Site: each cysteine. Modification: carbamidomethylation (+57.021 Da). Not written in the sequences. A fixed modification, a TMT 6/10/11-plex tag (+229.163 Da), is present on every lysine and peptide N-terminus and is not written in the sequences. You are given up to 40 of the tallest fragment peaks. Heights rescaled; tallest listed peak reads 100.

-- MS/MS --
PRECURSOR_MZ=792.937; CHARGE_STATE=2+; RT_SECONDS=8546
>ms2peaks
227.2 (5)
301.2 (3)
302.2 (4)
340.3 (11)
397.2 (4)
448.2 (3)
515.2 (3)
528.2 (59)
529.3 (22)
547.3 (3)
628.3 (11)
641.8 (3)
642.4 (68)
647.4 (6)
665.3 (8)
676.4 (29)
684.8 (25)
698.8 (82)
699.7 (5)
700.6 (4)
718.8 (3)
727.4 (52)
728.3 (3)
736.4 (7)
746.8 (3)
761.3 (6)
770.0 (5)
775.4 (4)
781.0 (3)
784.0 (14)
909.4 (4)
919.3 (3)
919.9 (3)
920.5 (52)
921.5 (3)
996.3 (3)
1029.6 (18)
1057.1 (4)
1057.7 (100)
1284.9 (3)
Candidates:
1. AFVEIMHPELGL | very high
Chemical formula: C71[13C]4H118N15[15N]O19S; Calculated mass: 1583.8584 Da; Share of listed intensity explained: 78%; Cleavages seen: 9 of 11; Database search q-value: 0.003; Protein: E3 ubiquitin-protein ligase HERC2 (PAPYR_6903, A0ABQ8UH86); Protein positions: 2746-2757; Precursor neutral mass: 1583.859 Da; Specificity: one end was not made by the enzyme; Order not shown by the fragments: I5-M6, P8-E9
What each peak is: b7 at 1057.7; b10++ at 698.8; b9++ at 642.4; y5 at 528.2; b11++ at 727.4; b6 at 920.5; b4 at 676.4; a7 at 1029.6; precursor-H2O++ at 784.0; y6 at 665.3; y6-H2O at 647.4; y8 at 909.4; y3 at 302.2; b3 at 547.3; b6 iso1 at 921.5; b1 at 301.2; b2 at 448.2

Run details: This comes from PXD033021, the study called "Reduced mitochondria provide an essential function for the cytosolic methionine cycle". The specimen is from Paratrimastix pyriformis. The sample: material: cells; tmt channels: differential centrifugation subcellular fractions (LOPIT). The peptides come from proteins digested with trypsin. Mass spectrometer Orbitrap Fusion, fragmentation CID. Low-resolution MS/MS; allow 0.5 m/z on fragment masses.